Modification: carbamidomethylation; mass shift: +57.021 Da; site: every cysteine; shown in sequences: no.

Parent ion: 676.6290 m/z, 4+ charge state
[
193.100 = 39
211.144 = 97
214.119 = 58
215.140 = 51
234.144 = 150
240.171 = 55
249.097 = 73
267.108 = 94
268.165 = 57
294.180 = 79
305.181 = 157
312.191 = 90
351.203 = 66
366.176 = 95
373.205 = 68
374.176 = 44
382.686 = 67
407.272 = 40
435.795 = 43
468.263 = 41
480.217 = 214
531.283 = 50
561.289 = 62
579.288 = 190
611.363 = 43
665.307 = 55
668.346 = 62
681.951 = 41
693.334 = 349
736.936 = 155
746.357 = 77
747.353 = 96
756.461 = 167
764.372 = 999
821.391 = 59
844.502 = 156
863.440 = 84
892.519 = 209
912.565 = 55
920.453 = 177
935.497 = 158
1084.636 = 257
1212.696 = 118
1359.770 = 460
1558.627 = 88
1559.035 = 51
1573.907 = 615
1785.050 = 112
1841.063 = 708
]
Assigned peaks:
- 211.14: int. PL
- 214.12: int. VN
- 215.14: int. LT
- 234.14: y2
- 249.10: b2-H2O
- 267.11: b2
- 268.17: int. GPL
- 294.18: int. PLT-H2O
- 305.18: y3
- 312.19: int. PLT
- 366.18: b3
- 374.18: b7-NH3²⁺
- 382.69: b7²⁺
- 480.22: b4
- 561.29: b5-H2O
- 579.29: b5
- 693.33: b6
- 736.94: y13²⁺
- 746.36: b7-H2O
- 747.35: b7-NH3
- 756.46: y7
- 764.37: b7
- 863.44: b8
- 892.52: y16²⁺
- 912.57: y8
- 920.45: b9
- 1084.64: y10
- 1212.70: y11
- 1359.77: y12
- 1573.91: y14
- 1841.06: y17
Candidates:
1. EHVNVNAVGPLTLFQATRPLLQASK (99%)
Modifications: none | Chemical formula: C121H199N35O35 | Monoisotopic mass: 2702.4868 Da | Share of listed intensity explained: 83% | Precursor neutral mass: 2702.487 Da

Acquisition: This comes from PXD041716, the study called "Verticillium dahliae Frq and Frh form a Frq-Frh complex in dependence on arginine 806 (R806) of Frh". Sample source (organism): Verticillium dahliae JR2. Recorded for this sample: strain: JR2; material: mycelium; medium: simulated xylem medium; time: 2 days; extract: GFP pull-down eluate. The peptides result from digestion with trypsin. Instrument | Q Exactive HF. Peaks come from MaxQuant's processed lists, in which most multiply charged fragments are given as 1+.